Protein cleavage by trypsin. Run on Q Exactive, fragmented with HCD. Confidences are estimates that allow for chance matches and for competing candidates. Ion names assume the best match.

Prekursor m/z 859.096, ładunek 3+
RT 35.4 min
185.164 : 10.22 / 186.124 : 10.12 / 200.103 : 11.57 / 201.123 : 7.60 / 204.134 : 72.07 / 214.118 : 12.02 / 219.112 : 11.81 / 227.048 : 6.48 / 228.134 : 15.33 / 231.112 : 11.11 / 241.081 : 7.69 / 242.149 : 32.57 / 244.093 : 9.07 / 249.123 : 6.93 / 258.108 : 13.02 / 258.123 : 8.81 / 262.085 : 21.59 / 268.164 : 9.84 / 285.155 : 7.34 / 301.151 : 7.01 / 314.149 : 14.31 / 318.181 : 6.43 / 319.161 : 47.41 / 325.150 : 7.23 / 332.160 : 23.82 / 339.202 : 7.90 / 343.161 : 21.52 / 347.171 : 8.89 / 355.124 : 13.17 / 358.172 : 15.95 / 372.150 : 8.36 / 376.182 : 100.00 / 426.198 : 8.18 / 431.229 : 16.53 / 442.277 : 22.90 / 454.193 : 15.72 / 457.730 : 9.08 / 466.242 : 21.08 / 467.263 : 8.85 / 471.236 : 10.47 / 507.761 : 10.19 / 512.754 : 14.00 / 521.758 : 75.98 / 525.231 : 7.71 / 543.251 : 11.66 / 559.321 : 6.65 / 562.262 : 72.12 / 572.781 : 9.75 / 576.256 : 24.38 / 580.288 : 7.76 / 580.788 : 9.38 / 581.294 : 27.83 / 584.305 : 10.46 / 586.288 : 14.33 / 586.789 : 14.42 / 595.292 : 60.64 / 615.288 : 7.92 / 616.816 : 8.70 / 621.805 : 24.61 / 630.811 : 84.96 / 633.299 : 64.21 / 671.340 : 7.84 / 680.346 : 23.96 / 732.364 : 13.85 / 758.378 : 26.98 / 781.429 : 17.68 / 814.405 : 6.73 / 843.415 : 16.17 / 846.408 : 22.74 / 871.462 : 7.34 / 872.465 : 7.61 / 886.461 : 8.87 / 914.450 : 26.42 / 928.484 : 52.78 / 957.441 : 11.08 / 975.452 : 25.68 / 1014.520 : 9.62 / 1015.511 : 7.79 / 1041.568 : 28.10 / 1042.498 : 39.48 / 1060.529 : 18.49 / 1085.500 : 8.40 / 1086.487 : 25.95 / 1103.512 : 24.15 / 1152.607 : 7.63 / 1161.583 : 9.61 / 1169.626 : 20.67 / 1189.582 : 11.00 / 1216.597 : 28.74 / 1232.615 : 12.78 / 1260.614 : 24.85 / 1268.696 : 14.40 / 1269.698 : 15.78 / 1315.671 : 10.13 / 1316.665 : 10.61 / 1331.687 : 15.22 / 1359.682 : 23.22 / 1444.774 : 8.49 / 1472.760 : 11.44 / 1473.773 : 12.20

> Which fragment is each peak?
204.134 = y2 | 319.161 = y3 | 376.182 = y4 | 562.262 = y5 | 633.299 = y6 | 732.364 = y7 | 846.408 = y8 | 975.452 = y9 | 1103.512 = y10 | 1216.597 = y11 | 1315.671 = y12 | 262.085 = b2 | 576.256 = b5 | 843.415 = b8 | 914.450 = b9 | 457.730 = b9++ | 521.758 = b10++ | 1189.582 = b11 | 595.292 = b11++ | 1260.614 = b12 | 630.811 = b12++ | 1359.682 = b13 | 680.346 = b13++ | 1472.760 = b14 | 186.124 = y2-H2O | 301.151 = y3-H2O | 358.172 = y7-NH3++ | 957.441 = y9-H2O | 1085.500 = y10-H2O | 1086.487 = y10-NH3 | 543.251 = y10-H2O++ | 758.378 = y14-H2O++ | 512.754 = b10-H2O++ | 586.288 = b11-H2O++ | 621.805 = b12-H2O++ | 671.340 = b13-H2O++ | 886.461 = a9 | 1161.583 = a11 | 1232.615 = a12 | 1331.687 = a13 | 1444.774 = a14 | 200.103 = internal-AQ | 214.118 = internal-NV | 219.112 = internal-FA | 242.149 = internal-LQ | 244.093 = internal-EN | 258.108 = internal-QE | 258.123 = internal-AW | 268.164 = internal-PGL | 285.155 = internal-NVA | 318.181 = internal-FAV | 325.150 = internal-ENV-H2O | 339.202 = internal-PGLA | 343.161 = internal-ENV | 347.171 = internal-AQF | 372.150 = internal-QEN | 467.263 = internal-PGLAQ | 471.236 = internal-NVAW | 586.789 = b11-H2O++ 13C | 1316.665 = y12 13C | 1473.773 = b14 13C

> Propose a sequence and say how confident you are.
TC[Carbamidomethyl]GTRPGLAQFAVLQENVAWGN[Deamidated]GK
Probability correct: 98%